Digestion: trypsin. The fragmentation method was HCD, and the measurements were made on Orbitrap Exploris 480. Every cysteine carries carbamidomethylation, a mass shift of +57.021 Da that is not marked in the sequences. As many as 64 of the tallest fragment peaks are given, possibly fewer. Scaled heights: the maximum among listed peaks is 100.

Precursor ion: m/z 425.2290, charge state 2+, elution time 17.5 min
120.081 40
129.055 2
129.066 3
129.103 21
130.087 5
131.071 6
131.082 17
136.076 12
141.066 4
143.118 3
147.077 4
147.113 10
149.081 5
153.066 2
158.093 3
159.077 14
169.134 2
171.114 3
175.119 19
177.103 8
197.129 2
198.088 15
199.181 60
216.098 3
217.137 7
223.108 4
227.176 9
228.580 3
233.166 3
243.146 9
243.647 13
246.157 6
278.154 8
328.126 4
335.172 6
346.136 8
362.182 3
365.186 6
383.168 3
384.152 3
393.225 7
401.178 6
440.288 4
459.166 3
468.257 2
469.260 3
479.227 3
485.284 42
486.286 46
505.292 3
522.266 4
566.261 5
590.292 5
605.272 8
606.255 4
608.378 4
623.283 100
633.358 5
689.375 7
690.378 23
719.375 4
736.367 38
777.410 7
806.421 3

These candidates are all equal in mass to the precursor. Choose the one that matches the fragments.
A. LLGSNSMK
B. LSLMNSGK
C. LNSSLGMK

(A)
b and y ions with a match: 8 for A, 2 for B and 4 for C.

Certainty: 0.99
Assigned peaks: 623.283 [y6] | 199.181 [a2] | 736.367 [y7] | 129.103 [y1-H2O] | 147.113 [y1] | 227.176 [b2] | 605.272 [y6-H2O] | 346.136 [int GSNS] | 278.154 [y2] | 365.186 [y3] | 566.261 [y5] | 130.087 [y1-NH3] | 606.255 [y6-NH3] | 479.227 [y4]